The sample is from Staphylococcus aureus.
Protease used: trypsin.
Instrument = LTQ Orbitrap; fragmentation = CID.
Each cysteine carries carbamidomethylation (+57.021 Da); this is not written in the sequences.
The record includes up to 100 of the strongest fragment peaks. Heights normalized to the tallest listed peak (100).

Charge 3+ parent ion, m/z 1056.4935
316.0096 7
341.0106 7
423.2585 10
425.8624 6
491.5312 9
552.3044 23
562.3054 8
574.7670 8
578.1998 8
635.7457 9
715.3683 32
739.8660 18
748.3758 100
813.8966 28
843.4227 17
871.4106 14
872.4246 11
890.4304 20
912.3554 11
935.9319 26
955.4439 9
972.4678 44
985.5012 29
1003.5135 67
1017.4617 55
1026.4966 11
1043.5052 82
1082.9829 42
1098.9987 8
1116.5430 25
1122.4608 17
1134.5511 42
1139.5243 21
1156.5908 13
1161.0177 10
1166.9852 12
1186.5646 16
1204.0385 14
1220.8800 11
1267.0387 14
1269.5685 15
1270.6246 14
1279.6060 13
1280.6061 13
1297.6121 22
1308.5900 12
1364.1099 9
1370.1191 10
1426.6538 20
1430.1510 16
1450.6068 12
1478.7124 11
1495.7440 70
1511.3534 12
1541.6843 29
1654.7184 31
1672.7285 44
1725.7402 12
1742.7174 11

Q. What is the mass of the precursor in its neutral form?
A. From (m/z − 1.00728) × 3 we get 3166.459 Da.

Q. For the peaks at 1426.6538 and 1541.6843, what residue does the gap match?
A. gap=115.0305; residue=aspartate (D); residue mass=115.0269

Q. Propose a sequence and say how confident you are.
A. QTVTSLMEIMYEDMPQNLAEQYEIYK - firm

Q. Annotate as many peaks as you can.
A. y12^2+ at 748.3758, y8 at 1043.5052, y12 at 1495.7440, b9 at 1003.5135, y16^2+ at 1017.4617, b14 at 1672.7285, y7 at 972.4678, y17^2+ at 1082.9829, b10 at 1134.5511, y5 at 715.3683, b14-18 at 1654.7184, b9-18 at 985.5012, b13 at 1541.6843, y13^2+ at 813.8966, y15^2+ at 935.9319, b10-18 at 1116.5430, y4 at 552.3044, b11 at 1297.6121, y18^2+ at 1139.5243, b12 at 1426.6538, b8 at 890.4304, y12-17^2+ at 739.8660, y6 at 843.4227, y20^2+ at 1269.5685, y14^2+ at 871.4106, y10 at 1270.6246, y19^2+ at 1204.0385, y9 at 1156.5908, b11-18 isotope at 1280.6061, b11-18 at 1279.6060, y12-17 at 1478.7124, b8-18 at 872.4246, y3 at 423.2585, y7-17 at 955.4439